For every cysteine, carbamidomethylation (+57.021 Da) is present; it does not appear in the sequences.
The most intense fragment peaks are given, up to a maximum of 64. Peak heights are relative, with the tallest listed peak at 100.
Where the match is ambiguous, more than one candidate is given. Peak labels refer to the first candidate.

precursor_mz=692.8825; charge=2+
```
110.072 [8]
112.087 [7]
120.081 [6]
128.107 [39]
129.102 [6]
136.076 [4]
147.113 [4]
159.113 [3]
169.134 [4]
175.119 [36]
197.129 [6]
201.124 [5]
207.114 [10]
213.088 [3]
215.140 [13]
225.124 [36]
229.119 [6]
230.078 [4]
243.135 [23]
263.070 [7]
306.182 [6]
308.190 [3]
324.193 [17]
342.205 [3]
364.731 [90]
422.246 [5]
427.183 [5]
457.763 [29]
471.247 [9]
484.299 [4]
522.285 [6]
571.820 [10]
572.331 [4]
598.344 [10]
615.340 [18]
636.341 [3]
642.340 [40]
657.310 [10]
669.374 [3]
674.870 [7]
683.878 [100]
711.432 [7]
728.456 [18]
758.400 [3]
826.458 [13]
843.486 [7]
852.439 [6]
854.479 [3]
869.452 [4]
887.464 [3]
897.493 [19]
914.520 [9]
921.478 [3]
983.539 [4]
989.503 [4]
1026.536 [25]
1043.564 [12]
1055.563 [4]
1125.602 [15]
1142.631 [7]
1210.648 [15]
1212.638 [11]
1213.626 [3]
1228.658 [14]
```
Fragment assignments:
imm R-NH3: 112.09
a1: 128.11
y1: 175.12
VE-CO internal: 201.12
a2: 215.14
b2-H2O: 225.12
VE internal: 229.12
b2: 243.14
b3-H2O: 324.19
b3: 342.21
y6^2+: 364.73
y7^2+: 422.25
y8^2+: 457.76
b4: 471.25
y4-NH3: 484.30
y9^2+: 522.29
y10^2+: 571.82
y5-NH3: 598.34
y11^2+: 615.34
b6: 657.31
p-H2O^2+: 683.88
y6-NH3: 711.43
y6: 728.46
y7-NH3: 826.46
y7: 843.49
y8-NH3: 897.49
y8: 914.52
y9-NH3: 1026.54
y9: 1043.56
y10-NH3: 1125.60
y10: 1142.63
b11: 1210.65
y11-NH3: 1212.64
Rank 1: (ac)-LSVEADINGLRR, strong
Mods: acetylation on the N-terminus
Formula: C58H101N19O20
Monoisotopic mass: 1383.7470 Da
Matched intensity: 77%
Residues whose order the peaks leave open: I7-R11

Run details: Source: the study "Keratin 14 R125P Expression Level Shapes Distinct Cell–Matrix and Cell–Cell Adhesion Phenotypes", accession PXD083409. Sample from Homo sapiens. Experimental condition: material: integrin adhesion complexes from keratinocytes; time: 72 h culture; extract: DTBP-crosslinked integrin adhesion complex isolation, in-gel trypsin digestion. Digestion protease: trypsin. The peptides were measured on Q Exactive HF.